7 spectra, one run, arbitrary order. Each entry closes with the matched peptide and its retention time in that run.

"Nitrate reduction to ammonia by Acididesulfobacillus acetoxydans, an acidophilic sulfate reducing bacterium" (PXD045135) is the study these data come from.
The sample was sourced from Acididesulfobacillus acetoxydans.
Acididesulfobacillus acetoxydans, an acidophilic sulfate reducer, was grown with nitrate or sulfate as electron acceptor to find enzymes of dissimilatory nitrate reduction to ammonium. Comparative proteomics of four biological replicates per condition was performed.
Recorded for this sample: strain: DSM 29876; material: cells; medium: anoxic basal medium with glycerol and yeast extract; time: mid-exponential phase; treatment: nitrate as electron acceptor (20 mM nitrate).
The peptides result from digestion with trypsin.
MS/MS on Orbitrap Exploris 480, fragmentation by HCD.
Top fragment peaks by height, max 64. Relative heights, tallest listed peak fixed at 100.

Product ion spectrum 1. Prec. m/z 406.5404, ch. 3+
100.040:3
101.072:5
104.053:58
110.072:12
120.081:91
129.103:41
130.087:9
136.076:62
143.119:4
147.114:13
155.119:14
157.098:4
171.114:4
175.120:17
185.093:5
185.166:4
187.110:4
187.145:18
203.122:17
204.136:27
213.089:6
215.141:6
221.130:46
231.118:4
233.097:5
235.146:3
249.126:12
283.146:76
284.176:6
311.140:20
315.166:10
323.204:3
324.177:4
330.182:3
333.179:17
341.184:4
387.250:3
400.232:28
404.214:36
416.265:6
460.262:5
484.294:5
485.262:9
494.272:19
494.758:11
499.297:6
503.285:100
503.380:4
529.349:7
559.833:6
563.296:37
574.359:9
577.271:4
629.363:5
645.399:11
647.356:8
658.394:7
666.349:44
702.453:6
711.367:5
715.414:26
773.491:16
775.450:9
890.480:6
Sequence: (+42.01)-GMPDKYTVHK
Certainty: 99%
Close rivals: -
Peak annotations:
imm(Y)	136.08
imm(M)	104.05
y1-H2O	129.10
y8^2	494.27
y1	147.11
imm(H)	110.07
y8-H2O^2	485.26
y1-NH3	130.09
y6	775.45
y5	647.36
y7	890.48
y2	284.18
y4	484.29
internal PDK	341.18
y5^2	324.18
b1	100.04
Likely co-fragmented peptide: FYVAEGK (2+), giving y2 204.14, b2 311.14, y3 333.18, y4 404.21, y5 503.29, y6 666.35
Recorded at 11.2 min

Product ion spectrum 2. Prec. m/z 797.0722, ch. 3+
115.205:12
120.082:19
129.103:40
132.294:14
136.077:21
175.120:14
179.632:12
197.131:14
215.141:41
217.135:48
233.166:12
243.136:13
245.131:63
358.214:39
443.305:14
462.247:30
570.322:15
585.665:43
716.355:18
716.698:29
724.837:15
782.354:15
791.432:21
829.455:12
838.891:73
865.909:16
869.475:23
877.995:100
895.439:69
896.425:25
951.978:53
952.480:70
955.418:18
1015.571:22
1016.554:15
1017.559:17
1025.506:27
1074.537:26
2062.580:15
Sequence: EIPFLILDDLGAHNYTDWTR
Certainty: 99%
Close rivals: -
Peak annotations:
y14^2	838.89
y16^2 M+1	952.48
y15^2	895.44
y16^2	951.98
a2	215.14
internal IPF	358.21
y3	462.25
y17^2	1025.51
imm(Y)	136.08
imm(F)	120.08
y7	955.42
y13^2	782.35
y12^2	724.84
y1	175.12
b2	243.14
Recorded at 46.0 min

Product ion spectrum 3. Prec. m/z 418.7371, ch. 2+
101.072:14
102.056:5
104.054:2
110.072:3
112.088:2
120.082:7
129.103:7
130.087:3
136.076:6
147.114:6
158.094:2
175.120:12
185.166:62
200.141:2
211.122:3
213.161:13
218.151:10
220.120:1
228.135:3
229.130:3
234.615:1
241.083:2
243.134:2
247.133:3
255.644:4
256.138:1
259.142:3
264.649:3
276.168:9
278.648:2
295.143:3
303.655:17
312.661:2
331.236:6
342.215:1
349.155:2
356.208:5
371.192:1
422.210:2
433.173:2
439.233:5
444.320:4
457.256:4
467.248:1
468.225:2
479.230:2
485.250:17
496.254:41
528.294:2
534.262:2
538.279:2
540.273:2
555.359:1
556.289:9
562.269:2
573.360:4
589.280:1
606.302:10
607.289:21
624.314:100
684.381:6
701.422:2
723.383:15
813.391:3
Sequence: LVQGYTR
Certainty: 99%
Close rivals: -
Peak annotations:
y5	624.31
a2	185.17
y4	496.25
y5-NH3	607.29
y5-H2O^2	303.66
y6	723.38
imm(Q)	101.07
b2	213.16
y1	175.12
y5-H2O	606.30
y2	276.17
imm(Y)	136.08
y3	439.23
internal VQ	228.14
y2-NH3	259.14
y5^2	312.66
y3-NH3	422.21
internal QGY	349.16
internal VQ-CO	200.14
y1-NH3	158.09
y4-NH3	479.23
imm(R-NH3)	112.09
Likely co-fragmented peptide: ARQEAQEIIAK (3+), giving y1 147.11, y2 218.15, y3 331.24, b3 356.21, y4 444.32, b4 485.25, b5 556.29, y6 701.42, b7 813.39
Recorded at 8.2 min

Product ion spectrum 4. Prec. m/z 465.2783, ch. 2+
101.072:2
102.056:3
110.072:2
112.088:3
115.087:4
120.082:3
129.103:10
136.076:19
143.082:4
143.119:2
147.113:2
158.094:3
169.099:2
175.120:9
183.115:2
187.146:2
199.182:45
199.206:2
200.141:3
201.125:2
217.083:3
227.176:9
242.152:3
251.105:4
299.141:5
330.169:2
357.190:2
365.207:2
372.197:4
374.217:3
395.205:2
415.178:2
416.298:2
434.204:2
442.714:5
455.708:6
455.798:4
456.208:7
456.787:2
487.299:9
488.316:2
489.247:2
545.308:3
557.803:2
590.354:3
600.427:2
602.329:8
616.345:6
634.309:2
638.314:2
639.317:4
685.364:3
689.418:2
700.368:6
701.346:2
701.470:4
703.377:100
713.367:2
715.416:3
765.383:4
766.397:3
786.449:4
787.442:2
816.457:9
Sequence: LISEIQAR
Certainty: 99%
Close rivals: -
Peak annotations:
y6	703.38
a2	199.18
y4	487.30
y1	175.12
b2	227.18
y7	816.46
y5	616.35
y3	374.22
imm(E)	102.06
internal SE	217.08
internal IQ	242.15
y1-NH3	158.09
y6-H2O	685.36
imm(R-NH3)	112.09
internal IS	201.13
internal IS-H2O	183.12
imm(Q)	101.07
internal ISE	330.17
y3-NH3	357.19
Recorded at 13.4 min

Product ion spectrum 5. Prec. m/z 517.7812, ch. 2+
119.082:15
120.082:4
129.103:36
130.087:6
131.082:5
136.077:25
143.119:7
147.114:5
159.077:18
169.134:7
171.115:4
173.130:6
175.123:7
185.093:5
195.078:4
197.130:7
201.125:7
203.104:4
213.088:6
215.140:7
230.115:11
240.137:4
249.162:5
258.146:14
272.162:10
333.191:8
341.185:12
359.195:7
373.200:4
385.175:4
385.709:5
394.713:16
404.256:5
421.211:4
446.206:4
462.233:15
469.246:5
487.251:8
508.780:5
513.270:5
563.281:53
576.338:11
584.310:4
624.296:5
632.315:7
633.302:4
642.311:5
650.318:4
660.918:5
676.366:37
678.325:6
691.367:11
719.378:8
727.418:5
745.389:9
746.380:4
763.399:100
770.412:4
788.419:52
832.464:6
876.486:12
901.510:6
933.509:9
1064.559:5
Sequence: TGLSLTESAR
Certainty: 99%
Close rivals: -
Peak annotations:
y7	763.40
y5	563.28
y6	676.37
b2	159.08
y4	462.23
internal GLS	258.15
b4-H2O	341.19
y8	876.49
b3	272.16
y7-H2O	745.39
y9	933.51
y3	333.19
b4	359.20
internal LT	215.14
internal GL-CO	143.12
internal LT-H2O	197.13
internal LS	201.13
internal LS-CO	173.13
a2	131.08
parent-H2O^2	508.78
internal GL	171.12
y7-H2O^2	373.20
internal GLS-H2O	240.14
Likely co-fragmented peptide: TQSGIYLPDTAKEK (3+), giving y1 147.11, b2 230.12, y3 404.26, b5 487.25, y5 576.34, b6 650.32, y6 691.37, y7 788.42, y8 901.51
Recorded at 15.1 min

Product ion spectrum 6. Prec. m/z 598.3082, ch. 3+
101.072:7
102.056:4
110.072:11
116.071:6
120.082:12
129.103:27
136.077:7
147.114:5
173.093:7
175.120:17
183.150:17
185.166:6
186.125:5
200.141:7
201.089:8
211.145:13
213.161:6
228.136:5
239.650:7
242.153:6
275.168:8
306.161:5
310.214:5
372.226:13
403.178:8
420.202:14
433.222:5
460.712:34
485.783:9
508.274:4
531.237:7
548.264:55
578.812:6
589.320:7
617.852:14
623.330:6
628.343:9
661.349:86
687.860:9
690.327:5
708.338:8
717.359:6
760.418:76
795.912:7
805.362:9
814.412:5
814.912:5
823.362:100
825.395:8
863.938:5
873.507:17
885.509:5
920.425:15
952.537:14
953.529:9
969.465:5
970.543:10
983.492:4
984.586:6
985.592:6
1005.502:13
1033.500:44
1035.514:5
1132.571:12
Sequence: RFESTSDPLVLQNMR
Certainty: 99%
Close rivals: -
Peak annotations:
b7	823.36
y5	661.35
y6	760.42
y4	548.26
b9	1033.50
b8^2	460.71
internal PL-CO	183.15
y7	873.51
y1	175.12
b8	920.43
y3	420.20
internal PL	211.15
a9	1005.50
imm(F)	120.08
b10	1132.57
y8^2	485.78
y8-NH3	953.53
y3-NH3	403.18
b6	708.34
imm(Q)	101.07
y4-NH3	531.24
b11^2	623.33
internal LV-CO	185.17
internal LV	213.16
internal LQ	242.15
b3	433.22
y2	306.16
internal PLV	310.21
b6-H2O	690.33
imm(E)	102.06
Recorded at 24.2 min

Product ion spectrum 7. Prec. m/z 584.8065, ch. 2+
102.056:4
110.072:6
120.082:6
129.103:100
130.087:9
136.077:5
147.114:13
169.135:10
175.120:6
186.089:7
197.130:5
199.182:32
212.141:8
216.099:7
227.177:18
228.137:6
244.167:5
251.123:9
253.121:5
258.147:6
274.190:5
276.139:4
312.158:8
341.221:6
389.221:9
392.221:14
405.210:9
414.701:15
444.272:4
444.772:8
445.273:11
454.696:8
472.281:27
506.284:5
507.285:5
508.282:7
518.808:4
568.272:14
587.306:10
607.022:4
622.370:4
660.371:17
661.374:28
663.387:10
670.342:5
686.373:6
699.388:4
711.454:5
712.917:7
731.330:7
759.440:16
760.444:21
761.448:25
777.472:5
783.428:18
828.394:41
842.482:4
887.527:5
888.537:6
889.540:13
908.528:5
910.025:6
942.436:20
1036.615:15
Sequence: LLNPYYNSGK
Certainty: 99%
Close rivals: -
Peak annotations:
y1-H2O	129.10
y7	828.39
a2	199.18
y8	942.44
b2	227.18
y7^2	414.70
y5	568.27
y1	147.11
y1-NH3	130.09
y4	405.21
y6	731.33
b3	341.22
imm(Y)	136.08
Likely co-fragmented peptide: M(+15.99)KIKPLDDRVLVKPVDPVEK (4+), giving b2 276.14, b3 389.22, y4 472.28, y5 587.31, y6 686.37, y7 783.43, b7 842.48
Recorded at 18.0 min